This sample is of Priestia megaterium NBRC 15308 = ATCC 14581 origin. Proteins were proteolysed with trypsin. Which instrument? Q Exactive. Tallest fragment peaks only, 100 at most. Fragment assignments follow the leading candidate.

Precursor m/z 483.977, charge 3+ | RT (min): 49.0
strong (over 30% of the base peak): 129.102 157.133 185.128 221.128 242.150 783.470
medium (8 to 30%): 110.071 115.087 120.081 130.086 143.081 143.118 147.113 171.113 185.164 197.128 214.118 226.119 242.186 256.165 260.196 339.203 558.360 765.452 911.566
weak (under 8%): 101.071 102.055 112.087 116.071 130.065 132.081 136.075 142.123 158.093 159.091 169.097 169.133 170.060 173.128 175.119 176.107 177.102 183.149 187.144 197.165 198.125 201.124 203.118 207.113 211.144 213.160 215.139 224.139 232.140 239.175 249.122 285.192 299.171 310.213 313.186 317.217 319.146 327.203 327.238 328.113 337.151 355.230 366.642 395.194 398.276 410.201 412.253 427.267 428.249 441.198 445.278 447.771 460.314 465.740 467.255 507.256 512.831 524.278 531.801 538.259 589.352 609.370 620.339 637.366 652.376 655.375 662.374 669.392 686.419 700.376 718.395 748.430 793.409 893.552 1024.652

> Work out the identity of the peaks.
101.071 -> imm(Q), 129.102 -> y1-H2O+, 130.086 -> y1-NH3+, 147.113 -> y1+, 157.133 -> a2+, 185.128 -> b2+, 214.118 -> int AAA, 242.150 -> int AAV, 242.186 -> y2-H2O+, 256.165 -> b3+, 260.196 -> y2+, 299.171 -> int LQG, 313.186 -> int AAAV, 317.217 -> y3+, 327.203 -> b4+, 339.203 -> int PQL, 412.253 -> int LQGL, 427.267 -> y4-H2O+, 428.249 -> y4-NH3+, 445.278 -> y4+, 447.771 -> y8-NH3++, 512.831 -> y9++, 524.278 -> int PQLQG, 558.360 -> y5+, 637.366 -> int PQLQGL, 669.392 -> y6-NH3+, 686.419 -> y6+, 783.470 -> y7+, 911.566 -> y8+, 1024.652 -> y9+

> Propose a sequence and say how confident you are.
{"LAAAVLKPQLQGLK": 0.99}

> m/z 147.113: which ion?
The identity of the m/z 147.113 peak is y1+: the last residue (K), charge 1+.

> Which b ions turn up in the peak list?
b2, b3 and b4.

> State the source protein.
Phosphate acyltransferase (plsX, A0A0B6AN80), residues 256 to 269.

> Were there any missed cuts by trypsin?
No missed cleavages.